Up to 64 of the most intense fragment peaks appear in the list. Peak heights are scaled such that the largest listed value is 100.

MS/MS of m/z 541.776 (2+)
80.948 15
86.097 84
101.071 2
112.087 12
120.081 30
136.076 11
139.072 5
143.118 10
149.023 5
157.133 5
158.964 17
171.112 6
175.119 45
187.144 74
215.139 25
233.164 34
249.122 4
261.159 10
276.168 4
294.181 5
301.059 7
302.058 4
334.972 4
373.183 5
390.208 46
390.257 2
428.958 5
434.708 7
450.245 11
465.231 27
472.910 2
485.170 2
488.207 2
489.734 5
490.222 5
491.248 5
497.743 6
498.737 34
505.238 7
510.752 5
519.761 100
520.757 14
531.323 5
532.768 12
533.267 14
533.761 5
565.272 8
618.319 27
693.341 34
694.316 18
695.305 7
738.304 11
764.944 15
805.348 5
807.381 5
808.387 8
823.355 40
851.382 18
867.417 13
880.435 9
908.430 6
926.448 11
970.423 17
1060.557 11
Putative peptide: TLLDIDNTR plus a sodium ion in place of a proton (+21.982 Da), site not determined (0.90)
Source protein: Keratin, type I cytoskeletal 9 (KRT9, P35527)
Location: 225-233
Identified fragments: imm. L/I 86.10 | imm. R-NH3 112.09 | y1 175.12 | a2 187.14 | b2 215.14 | y2 276.17 | y3-NH3 373.18 | y3 390.21 | y7^2 434.71 | b4 465.23 | y4-NH3 488.21 | y8^2 491.25 | y4 505.24 | precursor-H2O^2 532.77 | precursor-NH3^2 533.27 | y5 618.32 | b6 693.34 | y6-NH3 738.30 | b7 807.38 | y7-NH3 851.38 | a8 880.44 | b8 908.43

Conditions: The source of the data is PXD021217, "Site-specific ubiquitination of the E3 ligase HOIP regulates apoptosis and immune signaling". Sampled organism(s): Homo sapiens. Sample details: strain: HEK293T; material: cells; extract: GST-linear TUBE pulldown, in-gel tryptic digest. Protein digestion was performed with trypsin. Peptides were fragmented with HCD and the spectra were recorded on Q Exactive.